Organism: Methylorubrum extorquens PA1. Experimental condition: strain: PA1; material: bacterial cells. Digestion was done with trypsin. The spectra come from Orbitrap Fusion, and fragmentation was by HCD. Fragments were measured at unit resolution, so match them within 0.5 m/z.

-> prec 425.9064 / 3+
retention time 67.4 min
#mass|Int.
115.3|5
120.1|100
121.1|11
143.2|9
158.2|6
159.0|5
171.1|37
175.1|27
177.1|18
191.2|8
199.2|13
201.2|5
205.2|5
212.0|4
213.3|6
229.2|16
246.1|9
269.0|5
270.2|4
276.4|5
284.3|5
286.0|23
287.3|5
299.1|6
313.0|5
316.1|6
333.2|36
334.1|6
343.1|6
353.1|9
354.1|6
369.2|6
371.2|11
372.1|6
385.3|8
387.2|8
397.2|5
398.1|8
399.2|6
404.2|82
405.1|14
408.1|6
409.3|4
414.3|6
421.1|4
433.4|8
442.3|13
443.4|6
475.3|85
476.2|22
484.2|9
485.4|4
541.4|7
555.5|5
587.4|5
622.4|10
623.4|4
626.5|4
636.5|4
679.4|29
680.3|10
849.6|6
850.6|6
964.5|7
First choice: VVIDGLGFAASAR
P(correct): 99%
Close rivals: n/a
Modified residues: none
Formula: C57H94N16O17
Bond coverage: 10 of 12
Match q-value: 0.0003
Source protein: Probable cytosol aminopeptidase (pepA, A9VXD6)
Protein positions: 111-123
Organism: Methylorubrum extorquens
Residues the ladder does not order: D4-G5
Explained peaks: 120.1: imm F | 171.1: a2 | 175.1: y1 | 199.2: b2 | 229.2: y2-NH3 or y5-H2O++ | 246.1: y2 | 284.3: a3 | 316.1: y3-NH3 | 333.2: y3 | 387.2: y4-NH3 | 404.2: y4 | 405.1: y4 isotope | 475.3: y5 | 476.2: y5 isotope | 484.2: b5 | 622.4: y6 | 623.4: y6 isotope | 679.4: y7 | 680.3: y7 isotope | 964.5: y10